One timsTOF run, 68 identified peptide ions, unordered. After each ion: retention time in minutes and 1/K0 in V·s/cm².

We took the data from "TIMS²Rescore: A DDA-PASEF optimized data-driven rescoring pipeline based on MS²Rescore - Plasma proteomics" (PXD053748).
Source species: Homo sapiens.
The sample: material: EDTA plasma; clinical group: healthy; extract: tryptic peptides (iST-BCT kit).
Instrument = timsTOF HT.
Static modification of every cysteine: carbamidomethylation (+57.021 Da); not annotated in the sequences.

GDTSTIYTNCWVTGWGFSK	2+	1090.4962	31.7	1.193
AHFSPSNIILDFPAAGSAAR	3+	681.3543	30.8	0.852
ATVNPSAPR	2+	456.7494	10.9	0.771
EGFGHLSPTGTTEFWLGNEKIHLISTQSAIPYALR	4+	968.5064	31.5	1.070
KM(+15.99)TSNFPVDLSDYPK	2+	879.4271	24.5	1.107
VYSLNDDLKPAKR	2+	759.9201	16.7	1.010
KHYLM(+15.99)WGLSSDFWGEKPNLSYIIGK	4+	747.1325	31.4	0.944
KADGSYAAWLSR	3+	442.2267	21.8	0.754
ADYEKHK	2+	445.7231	3.2	0.741
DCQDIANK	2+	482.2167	8.8	0.811
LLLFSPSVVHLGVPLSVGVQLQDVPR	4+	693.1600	33.0	0.975
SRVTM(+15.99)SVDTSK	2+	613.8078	8.6	0.912
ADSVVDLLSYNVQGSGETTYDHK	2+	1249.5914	29.0	1.270
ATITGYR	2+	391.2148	12.9	0.729
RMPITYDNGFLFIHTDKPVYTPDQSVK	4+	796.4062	28.4	0.983
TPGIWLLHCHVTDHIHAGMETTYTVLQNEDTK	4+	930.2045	28.3	0.987
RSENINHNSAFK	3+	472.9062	9.2	0.774
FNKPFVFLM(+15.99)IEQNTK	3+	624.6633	29.4	0.820
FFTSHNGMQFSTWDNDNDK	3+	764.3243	25.3	0.882
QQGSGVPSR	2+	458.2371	8.2	0.786
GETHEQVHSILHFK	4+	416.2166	17.2	0.737
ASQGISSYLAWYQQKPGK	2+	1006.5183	26.9	1.255
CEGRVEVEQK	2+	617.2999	9.0	0.925
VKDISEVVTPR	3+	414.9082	17.6	0.804
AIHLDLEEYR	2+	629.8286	23.8	0.957
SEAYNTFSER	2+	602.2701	15.6	0.903
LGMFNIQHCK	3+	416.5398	20.8	0.723
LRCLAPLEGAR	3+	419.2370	19.2	0.723
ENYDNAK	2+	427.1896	6.4	0.783
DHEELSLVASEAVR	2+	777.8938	23.8	1.014
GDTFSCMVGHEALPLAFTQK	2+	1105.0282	30.4	1.251
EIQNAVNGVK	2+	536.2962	14.2	0.857
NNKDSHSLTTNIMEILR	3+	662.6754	29.8	0.852
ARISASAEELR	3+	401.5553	14.4	0.729
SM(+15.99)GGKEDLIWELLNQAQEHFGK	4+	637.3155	32.4	0.842
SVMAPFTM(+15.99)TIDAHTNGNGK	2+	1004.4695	24.1	1.198
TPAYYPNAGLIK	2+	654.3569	24.0	0.959
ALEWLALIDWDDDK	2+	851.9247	33.7	1.087
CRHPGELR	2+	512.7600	7.1	0.839
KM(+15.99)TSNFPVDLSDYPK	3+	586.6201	24.6	0.779
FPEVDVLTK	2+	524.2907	26.4	0.834
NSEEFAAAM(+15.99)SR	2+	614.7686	13.4	0.880
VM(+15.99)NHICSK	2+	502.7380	7.0	0.811
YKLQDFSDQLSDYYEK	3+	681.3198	26.9	0.871
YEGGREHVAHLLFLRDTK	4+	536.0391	20.1	0.785
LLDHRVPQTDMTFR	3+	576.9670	20.5	0.810
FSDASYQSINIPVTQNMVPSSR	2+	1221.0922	28.9	1.248
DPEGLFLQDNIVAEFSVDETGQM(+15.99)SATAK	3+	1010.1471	32.8	1.186
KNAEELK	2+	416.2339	6.4	0.765
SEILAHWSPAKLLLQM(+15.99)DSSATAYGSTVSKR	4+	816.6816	28.6	1.058
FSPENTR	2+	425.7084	10.8	0.754
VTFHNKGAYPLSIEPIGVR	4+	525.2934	25.6	0.850
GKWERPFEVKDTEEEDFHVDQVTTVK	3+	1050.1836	23.2	1.026
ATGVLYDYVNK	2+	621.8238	22.8	0.922
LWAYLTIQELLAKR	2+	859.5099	32.5	1.138
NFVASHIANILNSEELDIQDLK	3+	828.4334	31.9	1.070
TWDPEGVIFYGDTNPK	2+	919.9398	30.7	1.104
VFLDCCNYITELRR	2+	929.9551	26.8	1.141
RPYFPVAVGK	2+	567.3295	21.3	0.905
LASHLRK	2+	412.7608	6.2	0.762
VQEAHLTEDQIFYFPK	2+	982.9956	28.3	1.204
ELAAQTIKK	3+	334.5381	11.3	0.680
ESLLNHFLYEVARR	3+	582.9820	31.0	0.827
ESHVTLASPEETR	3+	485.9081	14.7	0.766
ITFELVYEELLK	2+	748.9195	33.1	1.015
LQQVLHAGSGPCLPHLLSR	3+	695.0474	25.5	0.922
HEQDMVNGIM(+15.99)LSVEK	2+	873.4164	23.2	1.068
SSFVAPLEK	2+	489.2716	21.9	0.815